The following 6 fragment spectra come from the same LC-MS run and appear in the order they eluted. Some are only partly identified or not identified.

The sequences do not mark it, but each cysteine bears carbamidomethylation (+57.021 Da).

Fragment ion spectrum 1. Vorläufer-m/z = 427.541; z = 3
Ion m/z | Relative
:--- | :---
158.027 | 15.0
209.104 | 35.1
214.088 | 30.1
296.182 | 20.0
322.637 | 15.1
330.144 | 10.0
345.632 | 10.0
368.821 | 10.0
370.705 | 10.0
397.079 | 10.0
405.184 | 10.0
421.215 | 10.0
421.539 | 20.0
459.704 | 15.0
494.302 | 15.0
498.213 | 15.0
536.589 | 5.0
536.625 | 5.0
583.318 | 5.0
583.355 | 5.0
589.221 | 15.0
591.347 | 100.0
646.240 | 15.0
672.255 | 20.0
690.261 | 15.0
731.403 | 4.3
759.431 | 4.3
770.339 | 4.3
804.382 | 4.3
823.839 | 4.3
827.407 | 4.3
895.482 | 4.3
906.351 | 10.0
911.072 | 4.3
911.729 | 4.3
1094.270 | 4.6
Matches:
* AHYCGTPYLAK, 90%
PTMs: only the fixed ones | Bonds covered: 4 of 10 | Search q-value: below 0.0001
Peak identities:
- 209.10: b2
- 296.18: y5++
- 345.63: b6++
- 421.54: prec-H2O+++
- 494.30: y4
- 589.22: b5
- 591.35: y5
- 672.26: b6-H2O
- 690.26: b6
- 731.40: y7-H2O

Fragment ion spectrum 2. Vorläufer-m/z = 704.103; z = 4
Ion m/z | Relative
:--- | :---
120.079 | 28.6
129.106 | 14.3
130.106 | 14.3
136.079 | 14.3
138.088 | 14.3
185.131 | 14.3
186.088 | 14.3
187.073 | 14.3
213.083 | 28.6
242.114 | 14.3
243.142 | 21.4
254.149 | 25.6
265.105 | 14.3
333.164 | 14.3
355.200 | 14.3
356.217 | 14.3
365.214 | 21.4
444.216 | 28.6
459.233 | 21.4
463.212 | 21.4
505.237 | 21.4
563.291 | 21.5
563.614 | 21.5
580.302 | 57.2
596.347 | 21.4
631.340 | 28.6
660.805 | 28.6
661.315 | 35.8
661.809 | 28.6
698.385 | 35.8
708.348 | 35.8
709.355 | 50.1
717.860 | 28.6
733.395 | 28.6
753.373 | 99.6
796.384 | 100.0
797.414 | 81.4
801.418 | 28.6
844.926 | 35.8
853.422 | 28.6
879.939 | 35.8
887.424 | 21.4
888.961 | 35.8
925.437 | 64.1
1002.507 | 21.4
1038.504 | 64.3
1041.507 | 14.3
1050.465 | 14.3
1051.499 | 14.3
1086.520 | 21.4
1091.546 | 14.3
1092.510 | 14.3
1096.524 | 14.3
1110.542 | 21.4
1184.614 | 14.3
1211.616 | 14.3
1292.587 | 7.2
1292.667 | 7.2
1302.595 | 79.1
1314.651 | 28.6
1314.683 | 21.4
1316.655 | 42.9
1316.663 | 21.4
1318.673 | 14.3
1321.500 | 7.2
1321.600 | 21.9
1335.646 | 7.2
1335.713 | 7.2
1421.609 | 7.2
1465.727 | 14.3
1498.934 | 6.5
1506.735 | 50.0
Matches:
* SPSHLHPMAQFSIAVTALESESQFAK, 90%
PTMs: none | Bonds covered: 9 of 25 | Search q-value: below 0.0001
Peak identities:
- 120.08: immonium F
- 365.21: y3
- 444.22: b8++
- 463.21: y8++
- 563.29: y5-NH3
- 580.30: y5
- 660.81: b12++
- 708.35: b13-H2O++
- 709.36: y6
- 796.38: y7
- 879.94: b17-NH3++
- 887.42: b8
- 925.44: y8
- 1038.50: y9
- 1086.52: b10
- 1091.55: y10-H2O
- 1092.51: y10-NH3
- 1302.60: b12-H2O

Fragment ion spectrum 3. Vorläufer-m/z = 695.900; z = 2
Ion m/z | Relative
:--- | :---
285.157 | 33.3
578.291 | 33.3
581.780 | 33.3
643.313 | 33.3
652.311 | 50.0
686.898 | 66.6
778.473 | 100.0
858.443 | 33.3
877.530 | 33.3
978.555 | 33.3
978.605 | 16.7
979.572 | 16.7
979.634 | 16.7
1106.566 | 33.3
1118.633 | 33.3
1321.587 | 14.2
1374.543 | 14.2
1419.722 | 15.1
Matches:
* QGVQTVLYEILK, 90%
PTMs: none | Bonds covered: 4 of 11 | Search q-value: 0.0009
Peak identities:
- 285.16: b3
- 686.90: prec-H2O++
- 778.47: y6
- 877.53: y7
- 978.61: y8

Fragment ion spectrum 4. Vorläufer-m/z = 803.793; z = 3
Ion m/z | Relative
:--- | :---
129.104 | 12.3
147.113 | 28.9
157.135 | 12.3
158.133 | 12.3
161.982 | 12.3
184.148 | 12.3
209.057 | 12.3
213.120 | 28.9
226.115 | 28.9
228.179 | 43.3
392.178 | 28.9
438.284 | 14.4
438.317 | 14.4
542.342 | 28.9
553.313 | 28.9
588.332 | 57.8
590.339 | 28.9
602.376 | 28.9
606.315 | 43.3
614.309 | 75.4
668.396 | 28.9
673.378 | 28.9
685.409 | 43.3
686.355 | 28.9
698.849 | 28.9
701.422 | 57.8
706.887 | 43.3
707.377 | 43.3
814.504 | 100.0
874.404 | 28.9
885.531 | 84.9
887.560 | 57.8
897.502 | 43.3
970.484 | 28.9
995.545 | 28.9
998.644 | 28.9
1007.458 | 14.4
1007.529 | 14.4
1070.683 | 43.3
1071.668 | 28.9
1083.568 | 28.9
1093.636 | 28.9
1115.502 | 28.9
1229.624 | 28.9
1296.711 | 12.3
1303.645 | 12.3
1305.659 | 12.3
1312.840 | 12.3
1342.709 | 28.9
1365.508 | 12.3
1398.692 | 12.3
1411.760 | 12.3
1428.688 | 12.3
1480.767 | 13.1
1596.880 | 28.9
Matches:
* LISQKDPQTSELALALLDNLVK, 90%
PTMs: none | Bonds covered: 7 of 21 | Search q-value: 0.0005
Peak identities:
- 129.10: y1-H2O
- 147.11: y1
- 588.33: y5
- 614.31: b11++
- 701.42: y6
- 814.50: y7
- 885.53: y8
- 998.64: y9
- 1083.57: y20-NH3++
- 1411.76: b13

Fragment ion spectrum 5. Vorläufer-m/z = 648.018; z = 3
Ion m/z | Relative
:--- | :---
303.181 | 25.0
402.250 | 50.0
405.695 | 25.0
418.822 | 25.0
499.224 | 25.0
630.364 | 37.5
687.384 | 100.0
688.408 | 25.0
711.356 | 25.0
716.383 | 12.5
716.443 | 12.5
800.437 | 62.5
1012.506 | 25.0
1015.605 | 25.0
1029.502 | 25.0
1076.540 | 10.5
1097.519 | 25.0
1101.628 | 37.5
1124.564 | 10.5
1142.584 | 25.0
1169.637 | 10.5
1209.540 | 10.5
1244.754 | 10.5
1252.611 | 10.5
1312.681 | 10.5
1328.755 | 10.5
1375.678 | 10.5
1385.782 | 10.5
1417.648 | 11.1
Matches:
* MNTVAPNLSTLIGEVVGAR, 90%
PTMs: none | Bonds covered: 8 of 18 | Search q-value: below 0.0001
Peak identities:
- 303.18: y3
- 402.25: y4
- 499.22: b5-H2O
- 630.36: y6
- 687.38: y7
- 1029.50: b10
- 1101.63: y11
- 1124.56: b11-H2O
- 1142.58: b11
- 1312.68: b13
- 1328.76: y13

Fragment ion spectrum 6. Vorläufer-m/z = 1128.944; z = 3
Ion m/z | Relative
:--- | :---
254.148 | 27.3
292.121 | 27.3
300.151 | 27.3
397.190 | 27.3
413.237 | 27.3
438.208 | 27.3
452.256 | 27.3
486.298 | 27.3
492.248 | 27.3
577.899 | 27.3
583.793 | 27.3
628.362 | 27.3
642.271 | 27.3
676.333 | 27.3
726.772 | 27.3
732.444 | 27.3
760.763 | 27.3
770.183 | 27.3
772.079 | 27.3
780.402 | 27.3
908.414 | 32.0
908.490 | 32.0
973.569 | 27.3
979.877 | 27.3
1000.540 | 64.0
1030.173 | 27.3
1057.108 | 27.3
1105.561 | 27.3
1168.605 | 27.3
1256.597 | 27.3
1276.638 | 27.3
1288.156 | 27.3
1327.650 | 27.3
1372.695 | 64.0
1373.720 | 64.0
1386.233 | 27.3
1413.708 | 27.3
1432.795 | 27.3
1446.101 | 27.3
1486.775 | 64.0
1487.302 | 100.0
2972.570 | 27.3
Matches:
* [+42.0106]-SGLLPISTYNLALKPFSPAPAVEEDFPVTIR, 60%
Peak identities:
- 300.15: b3
- 413.24: b4
- 676.33: int PISTYN
- 732.44: y6
- 1000.54: y18++
- 1105.56: y9
- 1372.70: y12
- 1486.78: y27++
- 2972.57: y27

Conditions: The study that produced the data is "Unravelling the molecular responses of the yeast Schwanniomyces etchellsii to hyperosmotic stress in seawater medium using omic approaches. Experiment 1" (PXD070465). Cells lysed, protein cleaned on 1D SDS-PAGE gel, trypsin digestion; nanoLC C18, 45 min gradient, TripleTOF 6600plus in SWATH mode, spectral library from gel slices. Conditions of this sample: organism: Schwanniomyces etchellsii; strain: CECT 11406; material: yeast cells. Cleavage enzyme: trypsin. Instrument for these spectra: TripleTOF 6600+.